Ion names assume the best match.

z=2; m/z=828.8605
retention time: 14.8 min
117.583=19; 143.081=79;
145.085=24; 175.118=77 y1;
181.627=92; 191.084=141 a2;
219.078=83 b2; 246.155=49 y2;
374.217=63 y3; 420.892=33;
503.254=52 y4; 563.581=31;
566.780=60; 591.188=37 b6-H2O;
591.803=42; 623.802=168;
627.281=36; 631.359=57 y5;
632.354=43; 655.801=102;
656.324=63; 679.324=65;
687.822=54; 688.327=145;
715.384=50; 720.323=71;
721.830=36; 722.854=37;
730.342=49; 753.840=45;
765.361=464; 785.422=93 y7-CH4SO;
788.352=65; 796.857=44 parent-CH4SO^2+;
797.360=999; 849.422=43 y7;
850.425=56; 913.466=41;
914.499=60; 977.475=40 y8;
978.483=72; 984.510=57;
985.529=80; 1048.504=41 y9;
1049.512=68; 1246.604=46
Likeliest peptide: SMEGGM(+15.99)AQAM(+15.99)KEQAR (prob. 0.98)
Precursor mass error: -0.1 ppm | Intensity explained: 20% | Bonds covered: 9 of 14 | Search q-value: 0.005 | Order not shown by the fragments: S1-M2, E3-M6, A9-M10

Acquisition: The biological source of the sample is Arabidopsis thaliana. Experimental condition: genotype: DCS1 overexpression (YFP tag); treatment: immunoprecipitation bait DCS1 (YFP tag). Proteolysis was carried out with trypsin. Spectra were recorded on Orbitrap Fusion using HCD fragmentation.